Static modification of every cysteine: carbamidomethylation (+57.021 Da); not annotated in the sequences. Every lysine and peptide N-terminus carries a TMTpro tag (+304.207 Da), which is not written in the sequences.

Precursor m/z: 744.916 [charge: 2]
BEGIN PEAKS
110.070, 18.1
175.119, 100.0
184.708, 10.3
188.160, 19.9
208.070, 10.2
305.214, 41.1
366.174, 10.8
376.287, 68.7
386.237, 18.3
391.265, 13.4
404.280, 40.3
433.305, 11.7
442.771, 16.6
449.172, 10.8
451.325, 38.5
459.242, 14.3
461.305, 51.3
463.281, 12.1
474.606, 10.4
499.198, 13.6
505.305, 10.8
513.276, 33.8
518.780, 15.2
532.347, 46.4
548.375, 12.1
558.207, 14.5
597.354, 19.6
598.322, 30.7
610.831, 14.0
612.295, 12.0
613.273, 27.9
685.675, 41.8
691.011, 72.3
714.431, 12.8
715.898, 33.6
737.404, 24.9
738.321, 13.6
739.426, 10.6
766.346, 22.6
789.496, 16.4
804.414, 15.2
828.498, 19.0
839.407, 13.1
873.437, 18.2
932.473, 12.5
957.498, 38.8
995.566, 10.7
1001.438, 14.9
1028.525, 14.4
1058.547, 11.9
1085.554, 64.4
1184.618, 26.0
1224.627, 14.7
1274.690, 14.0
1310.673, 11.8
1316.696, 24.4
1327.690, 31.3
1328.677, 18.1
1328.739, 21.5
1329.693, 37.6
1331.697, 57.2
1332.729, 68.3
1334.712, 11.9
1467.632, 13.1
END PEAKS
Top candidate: VGAPAAGMNAAVR, probability 0.75
Measured neutral mass: 1487.817 Da
Assignments:
- y1, 175.119
- cleaved tag, 305.214
- a1, 376.287
- b1, 404.280
- a2, 433.305
- b2, 461.305
- y5-NH3, 513.276
- b3, 532.347
- b7, 828.498
- y10, 957.498
- y11, 1028.525
- y12, 1085.554

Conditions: Source species: Homo sapiens. The sample: run type: fraction series; material: spinal cord tissue; extract: high-pH reversed-phase peptide fraction; fraction: 86. Digestion: trypsin. How were the spectra acquired? On Orbitrap Astral, using HCD.